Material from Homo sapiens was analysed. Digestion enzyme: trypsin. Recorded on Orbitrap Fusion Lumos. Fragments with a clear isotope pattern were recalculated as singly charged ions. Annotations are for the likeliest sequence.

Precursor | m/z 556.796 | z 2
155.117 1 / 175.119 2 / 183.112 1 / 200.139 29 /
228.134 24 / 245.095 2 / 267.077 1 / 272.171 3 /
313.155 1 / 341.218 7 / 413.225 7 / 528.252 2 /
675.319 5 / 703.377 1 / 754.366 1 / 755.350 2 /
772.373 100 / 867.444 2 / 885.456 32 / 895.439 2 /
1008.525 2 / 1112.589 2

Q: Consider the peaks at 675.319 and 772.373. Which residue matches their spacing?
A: Delta = 97.054; match: proline (P) (residue mass 97.053).

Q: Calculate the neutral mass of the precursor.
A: 1111.577 Da, found by subtracting 1.00728 from the m/z and multiplying the difference by 2.

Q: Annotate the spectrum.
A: y1 at 175.119 | y3 at 413.225 | y4 at 528.252 | y5 at 675.319 | y6 at 772.373 | y7 at 885.456 | b2 at 228.134 | b3 at 341.218 | y6-H2O at 754.366 | y6-NH3 at 755.350 | y7-H2O at 867.444 | a2 at 200.139 | precursor at 1112.589

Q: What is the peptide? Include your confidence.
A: NILPFDHTR (99%)

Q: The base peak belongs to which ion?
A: m/z: 772.373 | Ion: y6 | Description: the last 6 residues (PFDHTR), charge 1+